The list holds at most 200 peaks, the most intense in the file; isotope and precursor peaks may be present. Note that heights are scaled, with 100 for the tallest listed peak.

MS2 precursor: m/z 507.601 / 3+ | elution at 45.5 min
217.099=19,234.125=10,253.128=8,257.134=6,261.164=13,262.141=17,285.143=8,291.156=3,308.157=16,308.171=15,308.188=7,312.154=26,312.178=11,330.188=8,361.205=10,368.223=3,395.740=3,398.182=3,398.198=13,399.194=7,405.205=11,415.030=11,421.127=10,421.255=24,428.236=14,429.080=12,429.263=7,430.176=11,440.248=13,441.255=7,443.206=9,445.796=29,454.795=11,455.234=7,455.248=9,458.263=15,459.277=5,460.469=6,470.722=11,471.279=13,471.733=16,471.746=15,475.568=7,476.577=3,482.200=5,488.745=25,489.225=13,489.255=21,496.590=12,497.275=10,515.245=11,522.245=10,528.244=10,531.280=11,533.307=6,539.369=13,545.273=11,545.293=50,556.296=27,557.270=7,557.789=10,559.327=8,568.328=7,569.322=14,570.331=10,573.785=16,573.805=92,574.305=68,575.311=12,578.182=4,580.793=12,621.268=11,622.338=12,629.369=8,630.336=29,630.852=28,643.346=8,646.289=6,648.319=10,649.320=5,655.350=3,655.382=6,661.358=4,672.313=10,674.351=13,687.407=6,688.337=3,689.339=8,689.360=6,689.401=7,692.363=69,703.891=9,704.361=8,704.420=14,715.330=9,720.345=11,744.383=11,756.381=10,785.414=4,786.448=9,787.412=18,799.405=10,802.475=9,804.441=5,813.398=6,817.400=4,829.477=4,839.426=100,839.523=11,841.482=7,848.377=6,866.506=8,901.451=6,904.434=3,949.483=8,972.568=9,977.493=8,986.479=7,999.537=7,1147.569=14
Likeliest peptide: NFIGIHFFSPVDK
ID confidence: 99%
Next best: n/a
Modifications: none | Chemical formula: C74H105N17O18 | Intensity explained: 39% | Bonds covered: 9 of 12 | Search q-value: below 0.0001 | Protein: Multifunctional fatty acid oxidation complex subunit alpha FadJ (CCNA_00074, A0A0H3C4F3) | Protein's organism: Caulobacter vibrioides | Precursor neutral mass: 1519.781 Da
Fragment matches:
a2 234.125
y2 262.141
internal GIH 308.171
internal PVD 312.154
y3 361.205
internal IGIH 421.255
y4-H2O 440.248
y4-H2O 13C 441.255
y4 458.263
y8²⁺ 488.745
y5 545.293
y10²⁺ 573.805
y10²⁺ 13C 574.305
b10²⁺ 580.793
b11²⁺ 630.336
y6-H2O 674.351
y6 692.363
y12²⁺ 703.891
y7 839.426

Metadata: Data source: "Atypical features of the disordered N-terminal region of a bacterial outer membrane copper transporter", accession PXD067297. This sample is of Caulobacter vibrioides NA1000 origin. The protease used was trypsin. Mass spectrometer used: timsTOF Pro.